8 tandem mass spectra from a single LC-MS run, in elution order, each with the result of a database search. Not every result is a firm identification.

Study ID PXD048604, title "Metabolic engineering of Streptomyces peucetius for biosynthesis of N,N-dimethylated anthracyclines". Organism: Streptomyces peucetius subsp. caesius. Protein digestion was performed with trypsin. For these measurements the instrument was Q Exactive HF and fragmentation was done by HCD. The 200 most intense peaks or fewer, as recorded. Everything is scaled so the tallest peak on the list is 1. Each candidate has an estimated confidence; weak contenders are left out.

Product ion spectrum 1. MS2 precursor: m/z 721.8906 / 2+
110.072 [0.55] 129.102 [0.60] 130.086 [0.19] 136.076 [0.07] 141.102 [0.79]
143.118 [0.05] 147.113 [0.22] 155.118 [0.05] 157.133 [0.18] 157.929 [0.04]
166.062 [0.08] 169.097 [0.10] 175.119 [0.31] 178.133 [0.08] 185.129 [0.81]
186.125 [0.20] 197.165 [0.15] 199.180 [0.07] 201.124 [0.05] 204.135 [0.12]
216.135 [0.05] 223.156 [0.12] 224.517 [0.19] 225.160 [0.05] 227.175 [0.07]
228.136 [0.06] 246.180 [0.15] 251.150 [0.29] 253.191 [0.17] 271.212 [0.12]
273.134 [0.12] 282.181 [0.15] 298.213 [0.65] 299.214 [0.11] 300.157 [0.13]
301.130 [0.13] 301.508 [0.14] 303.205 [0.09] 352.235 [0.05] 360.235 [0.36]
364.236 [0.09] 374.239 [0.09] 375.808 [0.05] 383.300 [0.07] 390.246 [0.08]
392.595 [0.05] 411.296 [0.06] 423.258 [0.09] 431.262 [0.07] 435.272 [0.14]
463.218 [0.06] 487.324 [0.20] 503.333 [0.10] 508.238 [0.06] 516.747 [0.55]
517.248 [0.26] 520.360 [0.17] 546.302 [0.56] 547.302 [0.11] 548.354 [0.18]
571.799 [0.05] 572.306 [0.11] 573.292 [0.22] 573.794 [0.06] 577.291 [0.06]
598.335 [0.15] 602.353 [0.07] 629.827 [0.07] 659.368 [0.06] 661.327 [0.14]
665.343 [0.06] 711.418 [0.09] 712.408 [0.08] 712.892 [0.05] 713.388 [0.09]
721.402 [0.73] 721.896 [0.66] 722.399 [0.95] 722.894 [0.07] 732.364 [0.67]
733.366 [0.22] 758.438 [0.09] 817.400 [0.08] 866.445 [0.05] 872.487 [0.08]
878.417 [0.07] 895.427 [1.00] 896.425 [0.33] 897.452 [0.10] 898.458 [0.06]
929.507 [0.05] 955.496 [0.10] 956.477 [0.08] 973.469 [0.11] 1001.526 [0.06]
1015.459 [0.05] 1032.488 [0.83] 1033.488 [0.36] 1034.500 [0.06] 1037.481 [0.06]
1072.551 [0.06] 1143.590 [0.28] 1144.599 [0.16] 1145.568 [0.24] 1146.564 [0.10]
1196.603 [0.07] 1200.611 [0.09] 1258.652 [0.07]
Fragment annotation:
175.12: y1
360.24: y2
546.30: y4
661.33: y5
732.36: y6
895.43: y7
1032.49: y8
516.75: y8 2+
1145.57: y9
573.29: y9 2+
1258.65: y10
629.83: y10 2+
665.34: y11 2+
185.13: b2
298.21: b3
411.30: b4
548.35: b5
711.42: b6
1015.46: y8-NH3
508.24: y8-NH3 2+
157.13: a2
383.30: a4
520.36: a5
712.89: precursor-H2O 2+
721.90: precursor 2+
199.18: int(LL-CO)
223.16: int(LH-CO)
227.18: int(LL)
251.15: int(LH)
273.13: int(HY-CO)
301.13: int(HY)
364.24: int(LLH)
435.27: int(ALLH)
110.07: imm(H)
136.08: imm(Y)
299.21: b3 M+1
517.25: y8 2+ M+1
547.30: y4 M+1
573.79: y9 2+ M+1
713.39: precursor-H2O 2+ M+1
722.40: precursor 2+ M+1
722.89: precursor 2+ M+2
733.37: y6 M+1
896.43: y7 M+1
1033.49: y8 M+1
1034.50: y8 M+2
1146.56: y9 M+1
Likeliest peptide: IALLHYADGEK(+57.02)R
Conf.: 0.75

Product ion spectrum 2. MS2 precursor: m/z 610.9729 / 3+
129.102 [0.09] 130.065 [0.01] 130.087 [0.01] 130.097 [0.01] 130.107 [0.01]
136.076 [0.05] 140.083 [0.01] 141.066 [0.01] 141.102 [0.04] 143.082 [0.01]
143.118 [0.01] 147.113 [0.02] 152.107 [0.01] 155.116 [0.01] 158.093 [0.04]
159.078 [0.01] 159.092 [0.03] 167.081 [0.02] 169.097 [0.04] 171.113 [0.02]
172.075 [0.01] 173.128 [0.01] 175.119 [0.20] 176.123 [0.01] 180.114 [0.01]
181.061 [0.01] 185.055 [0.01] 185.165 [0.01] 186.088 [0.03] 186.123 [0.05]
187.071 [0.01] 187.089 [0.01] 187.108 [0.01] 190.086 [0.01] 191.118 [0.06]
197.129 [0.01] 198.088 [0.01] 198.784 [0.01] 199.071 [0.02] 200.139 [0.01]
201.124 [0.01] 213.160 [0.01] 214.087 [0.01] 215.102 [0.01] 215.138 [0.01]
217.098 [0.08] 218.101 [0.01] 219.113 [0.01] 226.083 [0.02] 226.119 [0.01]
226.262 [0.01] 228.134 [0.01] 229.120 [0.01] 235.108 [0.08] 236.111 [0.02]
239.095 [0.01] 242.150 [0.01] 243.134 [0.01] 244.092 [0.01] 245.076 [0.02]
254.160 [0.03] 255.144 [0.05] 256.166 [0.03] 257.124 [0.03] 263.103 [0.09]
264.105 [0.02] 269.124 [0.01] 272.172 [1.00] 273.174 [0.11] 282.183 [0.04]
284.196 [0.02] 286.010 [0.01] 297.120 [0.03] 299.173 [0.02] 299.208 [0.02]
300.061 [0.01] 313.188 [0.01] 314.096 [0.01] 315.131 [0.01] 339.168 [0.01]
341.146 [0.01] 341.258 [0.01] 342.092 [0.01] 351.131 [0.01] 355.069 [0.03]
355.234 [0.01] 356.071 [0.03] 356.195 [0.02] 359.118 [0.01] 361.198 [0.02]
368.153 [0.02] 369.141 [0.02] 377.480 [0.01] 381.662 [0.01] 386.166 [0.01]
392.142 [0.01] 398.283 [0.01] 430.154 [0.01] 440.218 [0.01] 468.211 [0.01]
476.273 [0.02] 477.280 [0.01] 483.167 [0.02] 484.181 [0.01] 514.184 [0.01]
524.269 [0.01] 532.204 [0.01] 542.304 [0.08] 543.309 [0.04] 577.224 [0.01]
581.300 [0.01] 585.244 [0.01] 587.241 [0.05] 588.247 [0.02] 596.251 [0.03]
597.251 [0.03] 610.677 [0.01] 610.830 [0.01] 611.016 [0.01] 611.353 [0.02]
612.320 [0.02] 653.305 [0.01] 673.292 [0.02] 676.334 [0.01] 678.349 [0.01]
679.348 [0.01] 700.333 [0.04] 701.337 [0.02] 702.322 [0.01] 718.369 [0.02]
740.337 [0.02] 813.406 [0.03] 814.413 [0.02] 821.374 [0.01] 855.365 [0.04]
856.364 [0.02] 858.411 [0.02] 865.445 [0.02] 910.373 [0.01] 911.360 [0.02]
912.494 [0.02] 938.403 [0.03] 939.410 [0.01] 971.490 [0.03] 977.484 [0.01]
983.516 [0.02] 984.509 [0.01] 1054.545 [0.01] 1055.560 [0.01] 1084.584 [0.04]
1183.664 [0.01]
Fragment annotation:
175.12: y1
272.17: y2
673.29: y6
858.41: y7
971.49: y8
1084.58: y9
1183.66: y10
263.10: b2
392.14: b3
577.22: b5
158.09: y1-NH3
254.16: y2-H2O
255.14: y2-NH3
235.11: a2
143.08: int(AA)
143.12: int(AV-CO)
171.11: int(AV)
185.17: int(VI-CO)
186.09: int(NA)
213.16: int(VI)
226.08: int(EN-H2O)
242.15: int(AAV)
244.09: int(EN)
245.08: int(DE)
257.12: int(NAA)
284.20: int(AVI)
297.12: int(ENA-H2O)
299.21: int(LK(+57.02))
315.13: int(ENA)
355.23: int(AAVI)
356.20: int(NAAV)
359.12: int(DEN)
386.17: int(ENAA)
430.15: int(DENA)
176.12: y1 M+1
187.09: int(NA) M+1
236.11: a2 M+1
264.11: b2 M+1
273.17: y2 M+1
Likeliest peptide: FDENAAVILK(+57.02)NDGDPR
Conf.: 0.75

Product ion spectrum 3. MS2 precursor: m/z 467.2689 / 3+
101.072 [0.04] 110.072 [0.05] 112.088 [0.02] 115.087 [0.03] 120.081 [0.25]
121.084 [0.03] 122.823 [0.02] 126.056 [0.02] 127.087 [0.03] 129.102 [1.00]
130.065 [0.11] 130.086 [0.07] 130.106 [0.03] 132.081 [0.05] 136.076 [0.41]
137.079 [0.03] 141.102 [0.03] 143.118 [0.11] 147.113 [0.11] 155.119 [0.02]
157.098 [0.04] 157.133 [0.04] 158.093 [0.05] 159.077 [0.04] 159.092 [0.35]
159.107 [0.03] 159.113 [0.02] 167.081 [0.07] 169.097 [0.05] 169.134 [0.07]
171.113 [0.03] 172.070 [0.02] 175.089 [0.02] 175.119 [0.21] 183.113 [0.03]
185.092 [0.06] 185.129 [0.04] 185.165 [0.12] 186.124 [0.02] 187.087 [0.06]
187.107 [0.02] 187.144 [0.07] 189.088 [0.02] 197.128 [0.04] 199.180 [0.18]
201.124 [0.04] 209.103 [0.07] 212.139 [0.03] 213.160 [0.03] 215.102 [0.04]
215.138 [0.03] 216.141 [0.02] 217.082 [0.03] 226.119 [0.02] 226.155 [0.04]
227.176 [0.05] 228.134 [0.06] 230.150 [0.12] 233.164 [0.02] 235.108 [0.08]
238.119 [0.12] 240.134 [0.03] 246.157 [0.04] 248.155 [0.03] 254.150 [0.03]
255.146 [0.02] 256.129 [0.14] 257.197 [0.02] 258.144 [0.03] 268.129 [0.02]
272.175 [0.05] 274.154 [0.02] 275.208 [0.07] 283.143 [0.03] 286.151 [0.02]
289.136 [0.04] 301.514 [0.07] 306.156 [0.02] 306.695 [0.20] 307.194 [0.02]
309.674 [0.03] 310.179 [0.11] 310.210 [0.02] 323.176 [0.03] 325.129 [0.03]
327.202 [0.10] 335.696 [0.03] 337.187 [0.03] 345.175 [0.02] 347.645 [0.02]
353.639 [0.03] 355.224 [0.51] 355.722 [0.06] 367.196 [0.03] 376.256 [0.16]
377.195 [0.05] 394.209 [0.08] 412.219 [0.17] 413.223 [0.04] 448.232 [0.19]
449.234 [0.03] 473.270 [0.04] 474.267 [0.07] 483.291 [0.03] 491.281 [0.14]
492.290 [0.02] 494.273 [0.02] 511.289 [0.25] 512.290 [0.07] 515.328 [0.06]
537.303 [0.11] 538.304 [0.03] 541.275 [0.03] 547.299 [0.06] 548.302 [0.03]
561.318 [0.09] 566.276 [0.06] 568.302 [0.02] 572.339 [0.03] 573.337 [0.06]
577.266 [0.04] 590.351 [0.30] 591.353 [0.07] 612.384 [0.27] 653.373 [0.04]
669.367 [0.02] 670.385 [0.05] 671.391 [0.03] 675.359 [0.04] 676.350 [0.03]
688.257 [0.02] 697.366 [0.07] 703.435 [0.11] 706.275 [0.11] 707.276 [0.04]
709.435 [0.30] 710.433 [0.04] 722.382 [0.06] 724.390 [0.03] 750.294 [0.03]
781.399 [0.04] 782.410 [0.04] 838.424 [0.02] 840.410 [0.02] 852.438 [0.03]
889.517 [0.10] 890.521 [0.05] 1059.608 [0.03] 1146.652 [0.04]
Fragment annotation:
147.11: y1
275.21: y2
376.26: y3
491.28: y4
590.35: y5
703.44: y6
889.52: y7
1146.65: y10
157.10: b1
254.15: b2
412.22: b4
511.29: b5
697.37: b6
130.09: y1-NH3
257.20: y2-H2O
473.27: y4-H2O
572.34: y5-H2O
323.18: b3-H2O
394.21: b4-H2O
129.10: a1
226.16: a2
483.29: a5
238.12: int(PSA-H2O)
240.13: int(SAV-H2O)
256.13: int(PSA)
258.14: int(SAV)
345.18: int(DTK)
541.28: int(PSAVW)
159.09: imm(W)
130.11: a1 M+1
413.22: b4 M+1
512.29: b5 M+1
591.35: y5 M+1
890.52: y7 M+1
Likeliest peptide: (+57.02)-VPSAVWIVDTKK
Conf.: 0.90
Formula: C65H106N16O18
Protein: Small ribosomal subunit protein uS2 (rpsB, A0ABY6ICF2)

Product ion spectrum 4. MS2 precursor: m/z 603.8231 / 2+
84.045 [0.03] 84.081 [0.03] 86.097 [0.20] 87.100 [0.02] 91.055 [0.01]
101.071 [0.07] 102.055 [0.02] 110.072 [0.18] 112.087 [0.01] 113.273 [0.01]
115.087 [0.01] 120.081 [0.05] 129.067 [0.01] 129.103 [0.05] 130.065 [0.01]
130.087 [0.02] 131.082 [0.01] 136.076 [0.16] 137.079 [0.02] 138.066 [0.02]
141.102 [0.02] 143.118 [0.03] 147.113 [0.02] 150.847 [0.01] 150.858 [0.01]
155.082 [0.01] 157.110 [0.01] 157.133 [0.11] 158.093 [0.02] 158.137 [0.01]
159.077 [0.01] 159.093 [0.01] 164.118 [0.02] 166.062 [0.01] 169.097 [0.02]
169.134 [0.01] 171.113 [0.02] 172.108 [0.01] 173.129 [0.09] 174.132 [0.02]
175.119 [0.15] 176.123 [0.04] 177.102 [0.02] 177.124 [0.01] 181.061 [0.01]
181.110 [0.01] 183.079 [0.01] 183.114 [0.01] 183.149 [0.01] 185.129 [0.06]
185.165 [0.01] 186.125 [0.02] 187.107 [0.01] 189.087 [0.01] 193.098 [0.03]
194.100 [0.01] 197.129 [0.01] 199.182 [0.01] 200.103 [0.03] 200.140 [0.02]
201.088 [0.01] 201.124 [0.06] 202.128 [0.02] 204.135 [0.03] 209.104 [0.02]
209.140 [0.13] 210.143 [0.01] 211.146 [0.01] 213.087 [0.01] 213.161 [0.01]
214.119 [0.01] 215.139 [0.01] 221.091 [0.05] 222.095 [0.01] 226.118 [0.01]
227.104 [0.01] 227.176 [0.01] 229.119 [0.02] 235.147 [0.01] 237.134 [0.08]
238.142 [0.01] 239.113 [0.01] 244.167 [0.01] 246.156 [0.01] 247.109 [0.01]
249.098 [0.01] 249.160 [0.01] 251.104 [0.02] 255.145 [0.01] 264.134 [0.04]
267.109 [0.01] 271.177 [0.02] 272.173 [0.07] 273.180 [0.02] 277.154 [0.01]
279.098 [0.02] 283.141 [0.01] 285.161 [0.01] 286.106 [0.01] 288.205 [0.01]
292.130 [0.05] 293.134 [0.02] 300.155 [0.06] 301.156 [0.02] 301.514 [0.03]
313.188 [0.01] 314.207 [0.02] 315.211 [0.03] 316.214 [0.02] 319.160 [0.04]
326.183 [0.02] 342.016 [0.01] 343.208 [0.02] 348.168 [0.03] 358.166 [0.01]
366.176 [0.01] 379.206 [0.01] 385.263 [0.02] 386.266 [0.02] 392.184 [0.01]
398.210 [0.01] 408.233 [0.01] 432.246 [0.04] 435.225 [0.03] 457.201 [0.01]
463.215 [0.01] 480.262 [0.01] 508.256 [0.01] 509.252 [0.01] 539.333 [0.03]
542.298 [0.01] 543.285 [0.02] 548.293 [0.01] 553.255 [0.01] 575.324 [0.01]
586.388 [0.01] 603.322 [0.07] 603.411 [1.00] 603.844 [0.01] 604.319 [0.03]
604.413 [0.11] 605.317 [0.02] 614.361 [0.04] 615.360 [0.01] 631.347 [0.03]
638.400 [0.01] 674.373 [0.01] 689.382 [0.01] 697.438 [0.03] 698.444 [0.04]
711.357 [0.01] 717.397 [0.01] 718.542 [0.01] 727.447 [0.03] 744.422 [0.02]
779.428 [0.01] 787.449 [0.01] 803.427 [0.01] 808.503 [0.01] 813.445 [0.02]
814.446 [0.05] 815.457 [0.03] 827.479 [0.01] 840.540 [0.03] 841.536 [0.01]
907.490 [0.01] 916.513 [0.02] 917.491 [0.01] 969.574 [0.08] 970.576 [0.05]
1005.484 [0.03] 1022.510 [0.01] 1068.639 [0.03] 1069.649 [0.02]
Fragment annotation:
204.14: y1
319.16: y2
432.25: y3
631.35: y5
744.42: y6
907.49: y7
1022.51: y8
185.13: b2
300.16: b3
463.22: b4
186.13: y1-H2O
187.11: y1-NH3
542.30: y4-H2O
543.29: y4-NH3
1005.48: y8-NH3
157.13: a2
435.23: a4
313.19: int(IAQ)
392.18: int(LDY)
84.05: imm(Q-NH3)
86.10: imm(L/I)
101.07: imm(Q)
136.08: imm(Y)
87.10: imm(L/I) M+1
137.08: imm(Y) M+1
158.14: a2 M+1
301.16: b3 M+1
Likeliest peptide: ALDYIAQIDK(+57.02)
Conf.: 0.45
Next best: ALDYIAQID(+57.02)K, probability 0.30
Localization is not certain.

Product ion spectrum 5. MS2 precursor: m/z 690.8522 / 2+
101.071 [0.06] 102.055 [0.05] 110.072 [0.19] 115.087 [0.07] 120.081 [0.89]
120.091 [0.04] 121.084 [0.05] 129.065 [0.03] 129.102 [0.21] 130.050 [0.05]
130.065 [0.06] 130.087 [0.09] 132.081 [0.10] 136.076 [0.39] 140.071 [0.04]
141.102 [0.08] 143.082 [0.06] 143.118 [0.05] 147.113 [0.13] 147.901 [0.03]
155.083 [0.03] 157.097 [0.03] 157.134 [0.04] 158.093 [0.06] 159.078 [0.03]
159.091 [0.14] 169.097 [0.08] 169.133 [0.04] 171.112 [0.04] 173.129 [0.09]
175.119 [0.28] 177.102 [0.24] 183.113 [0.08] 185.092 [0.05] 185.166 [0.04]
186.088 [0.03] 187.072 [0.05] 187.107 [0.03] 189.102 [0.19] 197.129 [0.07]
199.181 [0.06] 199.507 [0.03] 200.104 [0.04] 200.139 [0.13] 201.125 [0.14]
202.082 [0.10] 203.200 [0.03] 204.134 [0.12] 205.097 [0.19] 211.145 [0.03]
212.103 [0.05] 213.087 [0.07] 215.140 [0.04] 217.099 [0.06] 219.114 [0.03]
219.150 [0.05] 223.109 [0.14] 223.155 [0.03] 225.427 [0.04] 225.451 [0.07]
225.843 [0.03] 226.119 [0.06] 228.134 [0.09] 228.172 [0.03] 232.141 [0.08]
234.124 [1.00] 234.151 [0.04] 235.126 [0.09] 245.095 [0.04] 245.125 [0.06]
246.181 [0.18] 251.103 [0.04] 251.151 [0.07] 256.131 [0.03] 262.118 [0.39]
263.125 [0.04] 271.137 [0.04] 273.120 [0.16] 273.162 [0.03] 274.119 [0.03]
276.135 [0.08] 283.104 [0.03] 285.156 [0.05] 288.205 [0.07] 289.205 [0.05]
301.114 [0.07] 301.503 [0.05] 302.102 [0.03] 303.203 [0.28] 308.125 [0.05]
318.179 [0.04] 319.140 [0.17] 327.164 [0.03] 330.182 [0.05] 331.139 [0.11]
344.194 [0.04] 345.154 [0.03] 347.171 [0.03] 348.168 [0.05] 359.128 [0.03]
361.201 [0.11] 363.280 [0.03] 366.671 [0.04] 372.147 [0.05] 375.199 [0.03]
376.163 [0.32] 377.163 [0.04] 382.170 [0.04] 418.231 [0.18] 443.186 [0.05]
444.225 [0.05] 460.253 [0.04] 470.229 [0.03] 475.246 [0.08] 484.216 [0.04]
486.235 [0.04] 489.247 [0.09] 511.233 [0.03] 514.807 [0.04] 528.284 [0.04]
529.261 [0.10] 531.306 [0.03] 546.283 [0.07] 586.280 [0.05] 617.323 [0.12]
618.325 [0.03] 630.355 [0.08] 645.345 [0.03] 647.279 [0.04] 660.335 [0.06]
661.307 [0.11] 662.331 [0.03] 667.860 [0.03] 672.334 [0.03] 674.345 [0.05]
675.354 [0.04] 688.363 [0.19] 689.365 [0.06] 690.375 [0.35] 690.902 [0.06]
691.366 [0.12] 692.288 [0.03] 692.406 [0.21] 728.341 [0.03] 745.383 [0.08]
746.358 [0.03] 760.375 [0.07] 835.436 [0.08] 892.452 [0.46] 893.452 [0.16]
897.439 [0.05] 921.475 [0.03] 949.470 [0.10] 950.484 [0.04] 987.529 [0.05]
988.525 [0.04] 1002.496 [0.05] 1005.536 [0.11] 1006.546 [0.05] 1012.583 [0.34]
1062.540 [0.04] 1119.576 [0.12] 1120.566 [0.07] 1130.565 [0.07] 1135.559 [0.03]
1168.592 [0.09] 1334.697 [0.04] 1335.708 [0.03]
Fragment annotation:
147.11: y1
246.18: y2
418.23: y4
546.28: y5
617.32: y6
688.36: y7
835.44: y8
892.45: y9
1005.54: y10
1119.58: y11
262.12: b2
376.16: b3
489.25: b4
129.10: y1-H2O
130.09: y1-NH3
228.17: y2-H2O
528.28: y5-H2O
529.26: y5-NH3
987.53: y10-H2O
746.36: b7-H2O
234.12: a2
348.17: a3
276.14: int(GFA)
285.16: int(NLG)
301.11: int(QGD)
318.18: int(LGF)
347.17: int(GFAA)
101.07: imm(Q)
120.08: imm(F)
121.08: imm(F) M+1
235.13: a2 M+1
263.13: b2 M+1
377.16: b3 M+1
618.33: y6 M+1
689.37: y7 M+1
893.45: y9 M+1
988.53: y10-H2O M+1
1006.55: y10 M+1
Likeliest peptide: (+57.02)-GFNLGFAAQGDVK
Conf.: 0.70

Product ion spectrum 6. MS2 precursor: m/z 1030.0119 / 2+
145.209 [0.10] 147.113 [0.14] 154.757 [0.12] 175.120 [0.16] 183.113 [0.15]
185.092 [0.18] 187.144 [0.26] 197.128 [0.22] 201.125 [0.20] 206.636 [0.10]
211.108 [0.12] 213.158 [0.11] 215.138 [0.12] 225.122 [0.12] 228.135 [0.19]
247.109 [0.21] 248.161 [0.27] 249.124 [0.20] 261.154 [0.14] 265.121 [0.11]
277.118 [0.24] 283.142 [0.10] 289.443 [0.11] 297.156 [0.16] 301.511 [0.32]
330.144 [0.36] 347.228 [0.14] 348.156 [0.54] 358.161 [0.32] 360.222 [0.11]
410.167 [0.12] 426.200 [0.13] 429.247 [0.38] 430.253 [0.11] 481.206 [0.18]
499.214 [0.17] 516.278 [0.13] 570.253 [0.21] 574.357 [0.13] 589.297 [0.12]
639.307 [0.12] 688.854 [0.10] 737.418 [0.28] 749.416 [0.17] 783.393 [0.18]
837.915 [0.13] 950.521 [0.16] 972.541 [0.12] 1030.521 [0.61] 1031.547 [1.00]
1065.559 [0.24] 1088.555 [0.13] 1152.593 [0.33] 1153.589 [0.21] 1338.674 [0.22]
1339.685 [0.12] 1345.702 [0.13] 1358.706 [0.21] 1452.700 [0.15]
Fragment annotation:
147.11: y1
248.16: y2
347.23: y3
574.36: y5
737.42: y6
950.52: y8
1065.56: y9
1152.59: y10
1338.67: y11
1452.70: y12
265.12: b2
247.11: b2-H2O
348.16: b3-H2O
589.30: b5-H2O
1153.59: y10 M+1
1339.69: y11 M+1
Likeliest peptide: YTTIQNWSN(+0.98)NVYNLVTK
Conf.: 0.85
Next best: YTTIQNWSNN(+0.98)VYNLVTK, probability 0.10
Localization is not certain.
Formula: C93H139N23O30
Protein: Fe-S cluster assembly protein SufB (sufB, A0ABY6I3C7)

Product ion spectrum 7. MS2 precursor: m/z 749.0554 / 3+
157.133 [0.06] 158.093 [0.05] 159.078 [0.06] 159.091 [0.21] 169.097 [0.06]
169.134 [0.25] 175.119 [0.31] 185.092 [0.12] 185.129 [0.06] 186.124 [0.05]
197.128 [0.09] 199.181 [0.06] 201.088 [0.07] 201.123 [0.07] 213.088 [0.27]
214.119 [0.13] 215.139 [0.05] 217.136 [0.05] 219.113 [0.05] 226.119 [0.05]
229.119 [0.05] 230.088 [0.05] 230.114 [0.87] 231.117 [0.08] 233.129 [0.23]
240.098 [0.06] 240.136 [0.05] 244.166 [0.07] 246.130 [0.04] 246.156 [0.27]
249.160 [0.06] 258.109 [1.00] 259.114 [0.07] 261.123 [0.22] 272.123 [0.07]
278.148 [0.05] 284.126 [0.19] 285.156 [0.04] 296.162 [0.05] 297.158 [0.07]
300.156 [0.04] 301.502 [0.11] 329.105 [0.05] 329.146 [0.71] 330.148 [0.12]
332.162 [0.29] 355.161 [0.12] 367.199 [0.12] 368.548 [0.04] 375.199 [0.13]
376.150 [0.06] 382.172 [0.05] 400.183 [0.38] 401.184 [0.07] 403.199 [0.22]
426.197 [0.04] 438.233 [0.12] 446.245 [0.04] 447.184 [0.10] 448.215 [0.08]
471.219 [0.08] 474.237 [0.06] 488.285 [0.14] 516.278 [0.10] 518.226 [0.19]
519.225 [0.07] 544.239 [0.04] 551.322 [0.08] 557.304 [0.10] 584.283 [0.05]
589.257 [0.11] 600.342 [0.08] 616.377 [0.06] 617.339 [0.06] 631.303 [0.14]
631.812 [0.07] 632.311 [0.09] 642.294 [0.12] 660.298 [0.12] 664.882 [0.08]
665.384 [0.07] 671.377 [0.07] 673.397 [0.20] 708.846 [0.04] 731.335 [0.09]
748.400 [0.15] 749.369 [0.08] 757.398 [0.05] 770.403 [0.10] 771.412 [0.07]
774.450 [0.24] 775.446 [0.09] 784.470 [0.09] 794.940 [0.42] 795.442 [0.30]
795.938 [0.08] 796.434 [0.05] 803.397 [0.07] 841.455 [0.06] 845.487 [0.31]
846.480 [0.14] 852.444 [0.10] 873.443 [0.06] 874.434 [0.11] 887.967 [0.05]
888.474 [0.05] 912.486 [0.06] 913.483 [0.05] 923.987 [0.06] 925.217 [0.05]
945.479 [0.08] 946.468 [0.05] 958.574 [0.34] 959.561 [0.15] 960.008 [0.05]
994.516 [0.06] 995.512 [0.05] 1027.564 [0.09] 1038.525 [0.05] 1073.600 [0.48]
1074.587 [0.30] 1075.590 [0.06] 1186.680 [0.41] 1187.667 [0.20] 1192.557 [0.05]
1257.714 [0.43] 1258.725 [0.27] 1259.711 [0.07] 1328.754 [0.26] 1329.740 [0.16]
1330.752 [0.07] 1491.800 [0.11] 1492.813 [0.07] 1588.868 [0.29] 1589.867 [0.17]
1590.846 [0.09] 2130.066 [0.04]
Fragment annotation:
175.12: y1
246.16: y2
375.20: y3
488.29: y4
616.38: y5
673.40: y6
774.45: y7
845.49: y8
958.57: y9
1073.60: y10
1186.68: y11
1257.71: y12
1328.75: y13
664.88: y13 2+
1491.80: y14
1588.87: y15
794.94: y15 2+
852.44: y16 2+
887.97: y17 2+
994.52: y20 2+
258.11: b2
329.15: b3
400.18: b4
471.22: b5
158.09: y1-NH3
240.10: b2-H2O
382.17: b4-H2O
230.11: a2
157.13: int(AL-CO)
159.08: int(TG)
185.09: int(DP-CO)
185.13: int(AL)
186.12: int(GK)
201.09: int(EA)
201.12: int(LD-CO)
213.09: int(DP)
214.12: int(AAA)
229.12: int(LD)
233.13: int(PY-CO)
261.12: int(PY)
272.12: int(EAA)
284.13: int(ADP)
285.16: int(AAAA)
300.16: int(ALD)
332.16: int(PYA)
355.16: int(AADP)
376.15: int(DPY)
403.20: int(PYAA)
516.28: int(PYAAL)
231.12: a2 M+1
259.11: b2 M+1
330.15: b3 M+1
401.18: b4 M+1
665.38: y13 2+ M+1
795.44: y15 2+ M+1
795.94: y15 2+ M+2
796.43: y15 2+ M+3
888.47: y17 2+ M+1
1258.73: y12 M+1
1492.81: y14 M+1
1589.87: y15 M+1
Likeliest peptide: (+57.02)-AEAAAADPYAALDLATGKLEAR
Conf.: 0.70

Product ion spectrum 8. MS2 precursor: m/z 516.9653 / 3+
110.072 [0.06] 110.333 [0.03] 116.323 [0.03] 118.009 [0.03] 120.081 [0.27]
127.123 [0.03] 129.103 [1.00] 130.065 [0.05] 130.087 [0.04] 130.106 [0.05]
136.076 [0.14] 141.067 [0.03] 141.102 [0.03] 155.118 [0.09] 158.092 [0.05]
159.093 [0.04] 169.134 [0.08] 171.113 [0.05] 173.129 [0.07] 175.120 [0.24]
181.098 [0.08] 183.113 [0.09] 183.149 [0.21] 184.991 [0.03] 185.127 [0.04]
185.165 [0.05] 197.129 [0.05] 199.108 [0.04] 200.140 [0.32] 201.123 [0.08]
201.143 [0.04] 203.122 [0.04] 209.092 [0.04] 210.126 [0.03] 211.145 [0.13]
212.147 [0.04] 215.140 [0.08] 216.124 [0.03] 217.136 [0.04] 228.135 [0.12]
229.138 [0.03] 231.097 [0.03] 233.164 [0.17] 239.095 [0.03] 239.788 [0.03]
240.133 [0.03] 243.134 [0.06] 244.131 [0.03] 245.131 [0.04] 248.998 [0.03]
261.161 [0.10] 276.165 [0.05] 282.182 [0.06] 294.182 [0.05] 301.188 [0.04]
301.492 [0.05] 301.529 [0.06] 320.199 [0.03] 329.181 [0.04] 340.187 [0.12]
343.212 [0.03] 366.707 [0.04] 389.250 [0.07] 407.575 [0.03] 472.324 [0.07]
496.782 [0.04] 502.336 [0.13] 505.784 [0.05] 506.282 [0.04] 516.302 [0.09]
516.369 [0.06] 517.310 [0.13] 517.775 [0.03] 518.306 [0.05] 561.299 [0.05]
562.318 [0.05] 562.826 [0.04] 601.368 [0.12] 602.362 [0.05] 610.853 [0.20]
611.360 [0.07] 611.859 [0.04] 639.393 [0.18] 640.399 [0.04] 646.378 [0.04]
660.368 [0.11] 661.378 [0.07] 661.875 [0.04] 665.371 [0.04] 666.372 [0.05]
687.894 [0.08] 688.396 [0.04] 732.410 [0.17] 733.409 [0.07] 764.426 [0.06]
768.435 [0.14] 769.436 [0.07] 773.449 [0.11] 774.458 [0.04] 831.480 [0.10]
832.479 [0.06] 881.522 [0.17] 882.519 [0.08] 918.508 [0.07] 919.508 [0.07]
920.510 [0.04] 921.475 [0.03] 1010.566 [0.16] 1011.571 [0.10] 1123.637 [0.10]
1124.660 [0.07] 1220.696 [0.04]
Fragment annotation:
175.12: y1
276.17: y2
389.25: y3
502.34: y4
639.39: y5
320.20: y5 2+
768.44: y6
881.52: y7
1010.57: y8
505.78: y8 2+
1123.64: y9
562.32: y9 2+
1220.70: y10
610.85: y10 2+
228.14: b2
329.18: b3
687.89: b12 2+
158.09: y1-NH3
496.78: y8-H2O 2+
210.13: b2-H2O
129.10: a1
200.14: a2
301.19: a3
171.11: int(TP-CO)
181.10: int(TP-H2O)
183.15: int(PL-CO)
197.13: int(LT-H2O)
199.11: int(TP)
211.15: int(PL)
215.14: int(LT)
243.13: int(LE)
340.19: int(PLE)
110.07: imm(H)
130.11: a1 M+1
201.14: a2 M+1
212.15: int(PL) M+1
229.14: b2 M+1
506.28: y8 2+ M+1
611.36: y10 2+ M+1
611.86: y10 2+ M+2
640.40: y5 M+1
688.40: b12 2+ M+1
769.44: y6 M+1
882.52: y7 M+1
1011.57: y8 M+1
Likeliest peptide: (+57.02)-VATPLELEHLLTR
Conf.: 0.65